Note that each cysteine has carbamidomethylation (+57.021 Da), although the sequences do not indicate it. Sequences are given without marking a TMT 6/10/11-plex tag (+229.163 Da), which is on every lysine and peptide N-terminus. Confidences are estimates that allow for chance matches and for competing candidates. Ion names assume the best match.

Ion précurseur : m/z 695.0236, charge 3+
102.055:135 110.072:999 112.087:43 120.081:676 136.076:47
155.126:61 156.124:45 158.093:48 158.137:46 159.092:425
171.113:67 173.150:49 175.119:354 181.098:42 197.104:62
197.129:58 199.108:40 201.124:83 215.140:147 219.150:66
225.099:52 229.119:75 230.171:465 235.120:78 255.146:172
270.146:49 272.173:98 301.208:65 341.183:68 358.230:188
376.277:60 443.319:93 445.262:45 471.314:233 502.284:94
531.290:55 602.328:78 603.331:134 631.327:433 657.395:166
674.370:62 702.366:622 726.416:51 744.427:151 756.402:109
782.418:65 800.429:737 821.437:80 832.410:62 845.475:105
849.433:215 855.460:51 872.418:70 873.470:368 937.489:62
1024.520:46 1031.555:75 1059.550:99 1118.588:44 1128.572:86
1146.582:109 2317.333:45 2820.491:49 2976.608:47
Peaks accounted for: y1 175.119, y2 272.173, y5 531.290, y6 602.328, y8 800.429, y9 937.489, y10 1024.520, b1 301.208, b2 358.230, b3 471.314, b4 657.395, b5 744.427, b6 873.470, b7 1059.550, b8 1146.582, y1-NH3 158.093, y2-NH3 255.146, y8-H2O 782.418, b5-H2O 726.416, b6-H2O 855.460, b8-H2O 1128.572, a3 443.319, a6 845.475, a7 1031.555, a8 1118.588, int. GI 171.113, int. PT-H2O 181.098, int. SH-CO 197.104, int. PT 199.108, int. SH 225.099, int. HP 235.120, int. PTA 270.146, int. PTAA 341.183, Imm-E 102.055, Imm-H 110.072, Imm-R-NH3 112.087, Imm-W 159.092, cleaved tag 230.171
Proposed peptide: AGIWSEWSHPTAASTPR - very high
Modified residues: only the fixed ones; Formula: C91[13C]4H140N25[15N]O27; Calculated mass: 2082.0486 Da; Share of listed intensity explained: 64%; Bonds covered: 13 of 16; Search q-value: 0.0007; Protein match: Cytokine receptor-like factor 1 (CRLF1, O75462); Protein's organism: Homo sapiens; Measured neutral mass: 2082.049 Da; Residues the ladder does not order: P10-T11, A13-T15

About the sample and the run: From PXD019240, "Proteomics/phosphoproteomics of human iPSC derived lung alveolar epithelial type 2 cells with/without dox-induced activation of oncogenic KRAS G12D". Sample: Homo sapiens. The sample: strain: iPSC line with NKX2-1 GFP and SFTPC tdTomato reporters; material: iPSC-derived alveolar epithelial type 2 cells; genotype: doxycycline-inducible KRAS G12D in AAVS1; extract: whole proteome; tmt mix: doxycycline vs vehicle. The peptides result from digestion with trypsin. Source instrument: Q Exactive HF-X. Note that fragments of known charge are reported as if singly charged.